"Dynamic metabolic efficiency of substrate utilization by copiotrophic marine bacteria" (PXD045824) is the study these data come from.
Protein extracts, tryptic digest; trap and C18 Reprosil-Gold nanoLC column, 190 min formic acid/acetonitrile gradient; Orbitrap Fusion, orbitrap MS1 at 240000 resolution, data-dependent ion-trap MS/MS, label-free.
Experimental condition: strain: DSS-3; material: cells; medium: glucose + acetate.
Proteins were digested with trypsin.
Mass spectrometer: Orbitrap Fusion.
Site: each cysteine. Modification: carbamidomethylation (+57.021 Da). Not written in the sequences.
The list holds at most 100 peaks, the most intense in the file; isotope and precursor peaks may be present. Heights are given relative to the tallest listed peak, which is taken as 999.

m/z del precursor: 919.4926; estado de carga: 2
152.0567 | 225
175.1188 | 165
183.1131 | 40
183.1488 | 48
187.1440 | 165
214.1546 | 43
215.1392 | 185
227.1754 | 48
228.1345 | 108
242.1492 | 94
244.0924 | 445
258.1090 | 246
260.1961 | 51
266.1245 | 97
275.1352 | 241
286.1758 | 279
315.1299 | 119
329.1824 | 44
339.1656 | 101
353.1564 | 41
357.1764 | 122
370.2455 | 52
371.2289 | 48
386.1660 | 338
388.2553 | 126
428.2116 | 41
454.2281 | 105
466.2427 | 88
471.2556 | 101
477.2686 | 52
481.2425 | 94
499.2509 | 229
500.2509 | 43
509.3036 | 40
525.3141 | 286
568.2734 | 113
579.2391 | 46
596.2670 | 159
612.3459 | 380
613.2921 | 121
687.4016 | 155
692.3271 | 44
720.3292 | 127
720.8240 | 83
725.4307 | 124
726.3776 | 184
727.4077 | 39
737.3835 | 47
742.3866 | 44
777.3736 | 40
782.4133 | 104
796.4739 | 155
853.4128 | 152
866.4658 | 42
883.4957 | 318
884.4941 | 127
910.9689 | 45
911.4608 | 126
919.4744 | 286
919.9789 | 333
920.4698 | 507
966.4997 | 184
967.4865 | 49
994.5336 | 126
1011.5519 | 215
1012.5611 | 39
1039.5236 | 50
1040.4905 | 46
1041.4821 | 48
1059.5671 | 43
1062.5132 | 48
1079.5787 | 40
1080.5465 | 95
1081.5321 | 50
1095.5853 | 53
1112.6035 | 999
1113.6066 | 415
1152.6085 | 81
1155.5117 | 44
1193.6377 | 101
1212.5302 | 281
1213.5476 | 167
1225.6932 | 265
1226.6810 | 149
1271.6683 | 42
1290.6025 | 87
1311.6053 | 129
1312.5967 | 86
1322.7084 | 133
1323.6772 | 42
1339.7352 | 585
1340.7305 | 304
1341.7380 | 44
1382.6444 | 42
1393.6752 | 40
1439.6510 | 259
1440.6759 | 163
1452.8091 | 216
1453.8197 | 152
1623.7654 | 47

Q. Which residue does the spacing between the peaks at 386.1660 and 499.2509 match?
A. Here the gap is 113.0849, a match for leucine or isoleucine (L/I) with its residue mass of 113.0841.

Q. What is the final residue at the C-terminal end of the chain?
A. It is lysine (K).

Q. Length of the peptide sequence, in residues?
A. 17 residues long.

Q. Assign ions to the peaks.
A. int(IT-CO) at 187.1440; int(QL-CO) at 214.1546; int(IT) at 215.1392; int(LN) at 228.1345; int(QL) at 242.1492; int(DQ) at 244.0924; b3 at 258.1090; y2 at 260.1961; int(HQ) at 266.1245; int(ADQ) at 315.1299; int(NIT) at 329.1824; int(SHQ) at 353.1564; int(DQL) at 357.1764; y3-H2O at 370.2455; y3-NH3 at 371.2289; b4 at 386.1660; y3 at 388.2553; int(ADQL) at 428.2116; int(LSHQ) at 466.2427; a5 at 471.2556; b5-H2O at 481.2425; b5 at 499.2509; b5 iso1 at 500.2509; y4 at 525.3141; b6-NH3 at 596.2670; y5 at 612.3459; b6 at 613.2921; y6 at 725.4307; b7 at 726.3776; y7 at 796.4739; y8-NH3 at 866.4658; y8 at 883.4957; y8 iso1 at 884.4941; prec-NH3++ at 910.9689; y9-NH3 at 994.5336; y9 at 1011.5519; y9 iso1 at 1012.5611; y10-NH3 at 1095.5853; y10 at 1112.6035; y10 iso1 at 1113.6066; y11 at 1225.6932; y12-NH3 at 1322.7084; y12 at 1339.7352; y12 iso1 at 1340.7305; y12 iso2 at 1341.7380; y13 at 1452.8091; y13 iso1 at 1453.8197

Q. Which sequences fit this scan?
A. AADQLNITQSALSHQIK
Est. probability: 99%

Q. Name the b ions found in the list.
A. b3, b4, b5, b6 and b7.